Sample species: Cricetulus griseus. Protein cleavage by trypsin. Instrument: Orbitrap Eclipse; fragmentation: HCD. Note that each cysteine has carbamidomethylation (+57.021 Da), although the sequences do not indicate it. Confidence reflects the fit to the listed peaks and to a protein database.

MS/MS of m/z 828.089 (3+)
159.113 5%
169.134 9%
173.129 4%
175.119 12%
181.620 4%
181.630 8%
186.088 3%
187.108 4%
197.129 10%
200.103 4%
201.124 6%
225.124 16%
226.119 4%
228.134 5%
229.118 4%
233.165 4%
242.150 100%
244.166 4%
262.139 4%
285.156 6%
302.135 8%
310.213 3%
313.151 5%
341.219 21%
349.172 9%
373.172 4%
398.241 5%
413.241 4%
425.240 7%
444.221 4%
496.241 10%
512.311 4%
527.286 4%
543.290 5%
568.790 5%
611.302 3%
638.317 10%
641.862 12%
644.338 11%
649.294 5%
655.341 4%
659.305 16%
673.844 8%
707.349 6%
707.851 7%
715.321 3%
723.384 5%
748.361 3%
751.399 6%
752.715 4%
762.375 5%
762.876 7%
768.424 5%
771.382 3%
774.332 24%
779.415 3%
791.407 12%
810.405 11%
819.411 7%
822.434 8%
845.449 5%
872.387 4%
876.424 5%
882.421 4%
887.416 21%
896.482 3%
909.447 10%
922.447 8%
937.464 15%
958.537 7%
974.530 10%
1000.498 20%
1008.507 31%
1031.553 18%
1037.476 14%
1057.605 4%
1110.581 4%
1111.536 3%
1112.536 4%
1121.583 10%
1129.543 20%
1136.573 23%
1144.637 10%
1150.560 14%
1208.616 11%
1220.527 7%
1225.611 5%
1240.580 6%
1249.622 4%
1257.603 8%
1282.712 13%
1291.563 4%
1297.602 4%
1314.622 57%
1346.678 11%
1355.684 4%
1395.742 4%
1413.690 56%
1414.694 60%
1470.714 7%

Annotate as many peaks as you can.
244.166 (y2) | 543.290 (y5) | 644.338 (y6) | 791.407 (y7) | 922.447 (y8) | 1037.476 (y9) | 1150.560 (y10) | 1249.622 (y11) | 1346.678 (y12) | 673.844 (y12(2+)) | 723.384 (b6) | 909.447 (b8) | 1136.573 (b10) | 568.790 (b10(2+)) | 233.165 (a2)

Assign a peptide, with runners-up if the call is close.
* LFPHEVADVQPVLDMFTGQNPK - 99%
Looks chimeric with: ALVEVLGPYEPLLSR [z=2] - 175.119 (y1) | 413.241 (b4) | 512.311 (b5) | 974.530 (y8) | 1031.553 (y9) | 1144.637 (y10)